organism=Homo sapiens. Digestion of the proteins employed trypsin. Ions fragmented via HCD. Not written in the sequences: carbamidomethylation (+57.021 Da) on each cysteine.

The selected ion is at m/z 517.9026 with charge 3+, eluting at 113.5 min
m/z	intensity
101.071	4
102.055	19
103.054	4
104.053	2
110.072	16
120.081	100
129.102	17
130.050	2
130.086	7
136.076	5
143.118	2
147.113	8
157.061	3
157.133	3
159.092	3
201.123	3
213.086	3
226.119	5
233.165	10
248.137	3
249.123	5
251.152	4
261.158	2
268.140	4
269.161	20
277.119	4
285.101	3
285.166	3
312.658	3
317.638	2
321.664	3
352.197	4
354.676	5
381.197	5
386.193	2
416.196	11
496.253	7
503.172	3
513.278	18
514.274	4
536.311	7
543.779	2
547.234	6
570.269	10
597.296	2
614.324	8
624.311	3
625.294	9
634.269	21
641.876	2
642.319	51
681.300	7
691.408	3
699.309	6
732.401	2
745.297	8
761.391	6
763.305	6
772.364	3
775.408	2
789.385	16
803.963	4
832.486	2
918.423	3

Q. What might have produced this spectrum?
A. QRIDEFESMM[+15.9949]HL (0.90); else QRIDEFESM[+15.9949]MHL (0.05)
The doubt is over which residue is modified.

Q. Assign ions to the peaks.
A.
120.081 → F immonium
642.319 → b5
634.269 → y5
269.161 → y2
102.055 → E immonium
513.278 → b4
110.072 → H immonium
789.385 → b6
416.196 → y3
570.269 → y5-CH4SO
625.294 → b5-NH3
745.297 → y6-H2O
614.324 → a5
496.253 → b4-NH3
699.309 → y6-CH4SO
763.305 → y6
761.391 → a6
547.234 → y4
249.123 → int. EF-CO
277.119 → int. EF
352.197 → y3-CH4SO
101.071 → a1
251.152 → y2-H2O
268.140 → b2-NH3
918.423 → b7
285.166 → b2
624.311 → b5-H2O
321.664 → b5^2
772.364 → b6-NH3
248.137 → b4-H2O^2
503.172 → int. SMM[+15.9949]H
285.101 → int. M[+15.9949]H
312.658 → b5-H2O^2
386.193 → b6-H2O^2
317.638 → y5^2
104.053 → M immonium

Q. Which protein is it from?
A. Ermin (ERMN, Q8TAM6), residues 273 to 284.

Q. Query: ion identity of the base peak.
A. Identity of m/z 120.081: F immonium - the immonium ion of phenylalanine.

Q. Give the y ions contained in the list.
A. y2, y3, y4, y5 and y6.